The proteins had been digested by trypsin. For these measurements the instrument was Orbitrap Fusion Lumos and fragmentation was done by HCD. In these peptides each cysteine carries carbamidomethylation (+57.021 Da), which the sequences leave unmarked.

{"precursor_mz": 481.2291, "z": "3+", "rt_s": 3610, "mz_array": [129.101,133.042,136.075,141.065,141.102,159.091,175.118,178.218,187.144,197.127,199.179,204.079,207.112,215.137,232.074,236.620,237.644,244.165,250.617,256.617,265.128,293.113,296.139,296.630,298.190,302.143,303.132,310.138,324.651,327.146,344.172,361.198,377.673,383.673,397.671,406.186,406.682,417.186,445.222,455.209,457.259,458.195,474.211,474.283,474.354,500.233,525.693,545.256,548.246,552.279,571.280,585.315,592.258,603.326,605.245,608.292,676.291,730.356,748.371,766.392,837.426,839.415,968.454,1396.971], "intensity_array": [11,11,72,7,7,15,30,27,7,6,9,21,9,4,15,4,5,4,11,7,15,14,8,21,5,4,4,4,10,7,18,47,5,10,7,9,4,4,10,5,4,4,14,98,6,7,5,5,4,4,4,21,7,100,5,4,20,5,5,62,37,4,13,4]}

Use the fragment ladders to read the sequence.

The precursor at m/z 481.2291 with charge 3+ has a neutral mass of 1440.665 Da.

y ions, from the C-terminus, starting at water plus a proton (19.018):
y1 175.118: +156.100 = R
y2 361.198: +186.080 = W
y3 474.283: +113.085 = L/I
y4 603.326: +129.043 = E
y5 766.392: +163.066 = Y
y6 837.426: +71.034 = A
y7 968.454: +131.028 = M
Delta (MH+ - last y): 473.22 = unidentified residues

Start at 1.007 (a proton) and follow the b series from the N-terminus:
b2 232.074: +231.067 = a gap that may be A + C(+57.02) (this step gives no order)
b? 474.211: +242.137 = a gap that may be E + L/I, or K + N (this step gives no order)
b? 605.245: +131.034 = M
b? 676.291: +71.046 = A

Result: <gap 231.067><gap 242.137>MAYELWR, incomplete where a mass is shown. Mass does not tell L from I, so L stands for either.

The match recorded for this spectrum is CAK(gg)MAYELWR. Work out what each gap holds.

231.067 Da is C(cam)A, whose residues add up to 231.068.
242.137 Da is K(gg), whose residues add up to 242.138.
Its calculated mass is 1440.664 Da, and the precursor gives 1440.665.

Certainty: near certain
What each peak is:
175.118 y1
361.198 y2
474.283 y3
237.644 y3²⁺
603.326 y4
766.392 y5
837.426 y6
968.454 y7
232.074 b2
474.211 b3
605.245 b4
303.132 b4²⁺
676.291 b5
344.172 y2-NH3
457.259 y3-NH3
585.315 y4-H2O
748.371 y5-H2O
133.042 a1
204.079 a2
293.113 int(YE)
445.222 int(AK(gg)M)
136.075 immonium Y
159.091 immonium W